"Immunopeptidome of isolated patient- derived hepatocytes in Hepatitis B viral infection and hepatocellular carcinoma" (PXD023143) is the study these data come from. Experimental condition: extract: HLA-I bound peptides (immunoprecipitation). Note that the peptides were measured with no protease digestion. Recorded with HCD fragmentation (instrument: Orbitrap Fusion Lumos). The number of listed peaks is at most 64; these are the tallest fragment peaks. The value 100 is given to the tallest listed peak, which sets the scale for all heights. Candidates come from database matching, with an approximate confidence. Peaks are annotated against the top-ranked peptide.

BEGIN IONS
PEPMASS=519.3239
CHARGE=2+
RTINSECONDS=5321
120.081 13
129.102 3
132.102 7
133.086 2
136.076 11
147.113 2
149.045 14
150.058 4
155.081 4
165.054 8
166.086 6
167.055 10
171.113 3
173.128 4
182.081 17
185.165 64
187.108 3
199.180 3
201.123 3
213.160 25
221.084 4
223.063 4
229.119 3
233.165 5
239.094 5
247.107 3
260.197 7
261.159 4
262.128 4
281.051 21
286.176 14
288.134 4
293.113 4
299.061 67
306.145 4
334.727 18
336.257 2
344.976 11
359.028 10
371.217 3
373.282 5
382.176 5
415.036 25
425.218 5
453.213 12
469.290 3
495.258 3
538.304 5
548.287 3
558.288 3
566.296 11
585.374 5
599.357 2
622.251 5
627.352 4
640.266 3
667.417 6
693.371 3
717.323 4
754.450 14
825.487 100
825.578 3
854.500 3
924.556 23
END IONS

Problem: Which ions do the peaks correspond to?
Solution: 120.081 = imm. F, 129.102 = y1-H2O, 147.113 = y1, 185.165 = a2, 213.160 = b2, 260.197 = y2, 288.134 = internal-ASF-H2O, 306.145 = internal-ASF, 373.282 = y3, 382.176 = internal-SFF, 453.213 = internal-ASFF, 495.258 = internal-SFFI, 667.417 = y5, 754.450 = y6, 825.487 = y7, 924.556 = y8

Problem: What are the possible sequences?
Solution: IVASFFILK 99%

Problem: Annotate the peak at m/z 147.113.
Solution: It is y1 at m/z 147.113: the last residue (K), charge 1+.

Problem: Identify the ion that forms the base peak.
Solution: That's y7 at m/z 825.487, in other words the last 7 residues (ASFFILK), charge 1+.

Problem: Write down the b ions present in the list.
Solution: b2.

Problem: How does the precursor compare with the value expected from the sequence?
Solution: The deviation from the calculated m/z of 519.3233 is +1.1 ppm.